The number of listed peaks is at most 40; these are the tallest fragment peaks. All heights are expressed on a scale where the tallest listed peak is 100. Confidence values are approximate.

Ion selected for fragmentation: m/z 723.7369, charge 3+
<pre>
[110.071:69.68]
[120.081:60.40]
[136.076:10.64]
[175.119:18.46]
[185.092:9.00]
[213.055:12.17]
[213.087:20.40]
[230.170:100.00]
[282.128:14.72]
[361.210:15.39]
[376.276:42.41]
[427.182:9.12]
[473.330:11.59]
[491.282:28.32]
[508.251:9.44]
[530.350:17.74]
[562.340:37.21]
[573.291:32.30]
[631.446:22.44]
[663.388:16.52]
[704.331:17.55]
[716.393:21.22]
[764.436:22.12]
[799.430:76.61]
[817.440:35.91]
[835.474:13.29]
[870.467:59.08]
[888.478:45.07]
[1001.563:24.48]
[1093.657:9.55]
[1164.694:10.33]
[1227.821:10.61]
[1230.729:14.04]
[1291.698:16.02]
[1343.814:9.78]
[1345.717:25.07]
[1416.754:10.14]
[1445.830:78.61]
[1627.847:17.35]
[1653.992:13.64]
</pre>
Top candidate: [+229.1629]-NFPQTALVSFATTGEK[+229.1629]
Match confidence: 0.99
Mods: a TMT 6/10/11-plex tag on the N-terminus and a TMT 6/10/11-plex tag on K16; Molecular formula: C93[13C]8H159N21[15N]2O29; Calculated monoisotopic mass: 2168.1883 Da; Mass error: +0.3 ppm; Explained intensity: 54%; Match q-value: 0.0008; Protein's organism: Homo sapiens; Neutral mass: 2168.189 Da; Residues whose order the peaks leave open: N1-F2, P3-Q4, V8-F10, G14-E15
Fragment assignments: imm. F = 120.081; intact tag = 230.170; y1 = 376.276; b2 = 491.282; y3 = 562.340; y4 = 663.388; b4 = 716.393; y5 = 764.436; b5-H2O = 799.430; b5 = 817.440; y6 = 835.474; b6-H2O = 870.467; b6 = 888.478; b7 = 1001.563

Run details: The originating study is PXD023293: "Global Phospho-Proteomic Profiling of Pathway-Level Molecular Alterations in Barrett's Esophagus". Organism: Homo sapiens. Recorded for this sample: material: esophageal biopsy; multiplexed: Barrett's esophagus, paired adjacent normal and non-Barrett's control biopsies. Digested with trypsin. Mass spectrometer used: Q Exactive HF-X. Fragments with a clear isotope pattern were recalculated as singly charged ions.